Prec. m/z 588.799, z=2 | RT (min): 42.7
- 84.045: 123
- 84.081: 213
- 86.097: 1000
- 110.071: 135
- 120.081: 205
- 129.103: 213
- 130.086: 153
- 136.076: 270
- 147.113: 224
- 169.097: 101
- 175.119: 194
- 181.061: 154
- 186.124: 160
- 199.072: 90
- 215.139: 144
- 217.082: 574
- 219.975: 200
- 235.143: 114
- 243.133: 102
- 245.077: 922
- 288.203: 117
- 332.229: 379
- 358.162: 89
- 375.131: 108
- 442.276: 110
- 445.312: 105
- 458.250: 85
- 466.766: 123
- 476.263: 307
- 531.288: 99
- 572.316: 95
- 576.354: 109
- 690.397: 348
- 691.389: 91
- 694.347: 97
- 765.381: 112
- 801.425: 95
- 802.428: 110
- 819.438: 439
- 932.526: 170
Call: DEIENMIK(cam)K
Assignment confidence: 90%
Intensity explained: 69% | Cleavages seen: 8 of 8 | Source protein: Heat shock 70 kDa protein cognate 5 (Hsc70-5, P29845) | Position in protein: 556-564 | Order taken from the database: none
Peak identities: 84.045 = immonium E-H2O, 84.081 = immonium K-NH3, 86.097 = immonium L/I, 129.103 = y1-H2O, 130.086 = y1-NH3, 147.113 = y1, 215.139 = EI-CO internal, 217.082 = a2, 243.133 = EI internal, 245.077 = b2, 332.229 = y2, 358.162 = b3, 375.131 = ENM internal, 445.312 = y3, 458.250 = y7-NH3^2+, 466.766 = y7^2+, 531.288 = y8^2+, 576.354 = y4, 690.397 = y5, 801.425 = y6-H2O, 819.438 = y6, 932.526 = y7

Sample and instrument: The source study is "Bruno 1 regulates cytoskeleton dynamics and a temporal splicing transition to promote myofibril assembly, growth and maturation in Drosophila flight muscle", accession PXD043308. Sample from Drosophila melanogaster. The sample: material: flight muscle. The proteins were cleaved with trypsin. Spectra were acquired by HCD fragmentation; the instrument was Q Exactive HF.